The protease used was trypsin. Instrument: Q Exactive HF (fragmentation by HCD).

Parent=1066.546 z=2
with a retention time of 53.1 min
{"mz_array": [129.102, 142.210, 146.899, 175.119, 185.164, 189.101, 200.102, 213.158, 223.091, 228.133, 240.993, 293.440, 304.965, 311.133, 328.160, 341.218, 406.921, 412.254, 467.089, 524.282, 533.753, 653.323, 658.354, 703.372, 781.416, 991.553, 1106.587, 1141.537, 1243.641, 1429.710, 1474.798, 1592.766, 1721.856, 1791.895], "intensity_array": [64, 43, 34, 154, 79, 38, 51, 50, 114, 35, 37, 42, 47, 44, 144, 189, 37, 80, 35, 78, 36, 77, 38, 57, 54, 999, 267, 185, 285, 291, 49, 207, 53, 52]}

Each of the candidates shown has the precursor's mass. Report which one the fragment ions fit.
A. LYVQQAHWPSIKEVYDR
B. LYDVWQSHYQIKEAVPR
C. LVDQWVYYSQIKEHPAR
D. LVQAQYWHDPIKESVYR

D, sequence LVQAQYWHDPIKESVYR. The matched b and y ions number 4 for A, 1 for B, 2 for C and 15 for D.

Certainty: secure, 99%
Marked peaks: 991.553 [y8], 1429.710 [y11], 1243.641 [y10], 1106.587 [y9], 1592.766 [y12], 341.218 [b3], 1141.537 [b9], 175.119 [y1], 328.160 [int QAQ], 412.254 [b4], 185.164 [a2], 524.282 [y4], 653.323 [y5], 703.372 [b6], 781.416 [y6], 1791.895 [y14], 200.102 [int QA], 213.158 [b2], 228.133 [int VQ]